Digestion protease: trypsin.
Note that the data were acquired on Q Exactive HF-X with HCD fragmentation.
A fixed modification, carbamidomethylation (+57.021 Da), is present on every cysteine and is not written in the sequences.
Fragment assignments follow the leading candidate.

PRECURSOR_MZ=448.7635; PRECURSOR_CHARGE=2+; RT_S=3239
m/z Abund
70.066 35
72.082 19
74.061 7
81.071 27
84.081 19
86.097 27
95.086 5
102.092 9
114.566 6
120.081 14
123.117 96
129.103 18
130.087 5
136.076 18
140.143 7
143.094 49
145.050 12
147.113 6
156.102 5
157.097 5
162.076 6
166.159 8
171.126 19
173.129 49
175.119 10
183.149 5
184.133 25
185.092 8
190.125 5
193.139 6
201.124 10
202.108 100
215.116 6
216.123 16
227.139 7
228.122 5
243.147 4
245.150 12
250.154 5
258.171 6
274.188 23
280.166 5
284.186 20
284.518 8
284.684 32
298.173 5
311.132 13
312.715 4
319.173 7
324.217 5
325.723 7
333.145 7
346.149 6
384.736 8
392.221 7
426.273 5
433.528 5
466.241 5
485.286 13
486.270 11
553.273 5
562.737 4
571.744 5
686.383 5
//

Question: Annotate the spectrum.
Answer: y1 +R (175.119), y2 +V (274.188), y4 +PD (486.270), y6 +SI (686.383), y7^2+ +P (392.221), b3 +LPS (298.173), b3-H2O (280.166), a2 (183.149), immonium P (70.066), immonium V (72.082), immonium L/I (86.097)

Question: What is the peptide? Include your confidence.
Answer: LPSIPDVR (prob. 0.99)